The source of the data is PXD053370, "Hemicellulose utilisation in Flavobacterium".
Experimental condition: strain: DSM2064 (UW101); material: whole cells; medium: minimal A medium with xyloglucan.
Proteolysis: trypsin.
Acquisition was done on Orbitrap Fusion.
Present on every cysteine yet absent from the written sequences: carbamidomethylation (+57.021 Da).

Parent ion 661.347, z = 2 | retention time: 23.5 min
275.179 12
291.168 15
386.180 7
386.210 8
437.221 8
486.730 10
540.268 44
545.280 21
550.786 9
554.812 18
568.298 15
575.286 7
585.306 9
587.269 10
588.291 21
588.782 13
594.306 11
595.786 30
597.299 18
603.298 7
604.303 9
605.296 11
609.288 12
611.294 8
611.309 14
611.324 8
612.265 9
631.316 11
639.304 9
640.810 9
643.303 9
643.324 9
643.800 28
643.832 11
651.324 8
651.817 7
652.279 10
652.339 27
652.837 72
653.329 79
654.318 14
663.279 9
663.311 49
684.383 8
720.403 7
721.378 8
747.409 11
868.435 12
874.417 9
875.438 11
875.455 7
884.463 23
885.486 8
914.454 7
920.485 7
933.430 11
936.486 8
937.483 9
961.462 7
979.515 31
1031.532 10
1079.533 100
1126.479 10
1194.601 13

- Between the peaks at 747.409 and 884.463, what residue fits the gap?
  The match is histidine (H): gap 137.054, residue mass 137.059.

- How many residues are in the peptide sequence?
  12 residues long.

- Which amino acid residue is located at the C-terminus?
  K = lysine.

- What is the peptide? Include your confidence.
  KGAETFLHFGSK, 99%

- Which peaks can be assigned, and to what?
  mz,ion
291.168,y3
386.210,b4
575.286,y5
588.291,b11^2
588.782,y11-NH3^2
597.299,y11^2
652.339,prec-H2O^2
652.837,prec-NH3^2
747.409,b7
884.463,b8
936.486,y8
937.483,y8+i
1031.532,b9

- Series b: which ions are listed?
  b4, b7, b8, b9 and b11.

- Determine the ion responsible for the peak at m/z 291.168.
  The m/z 291.168 peak is y3, meaning the last 3 residues (GSK), charge 1+.

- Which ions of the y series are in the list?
  y3, y5, y8 and y11.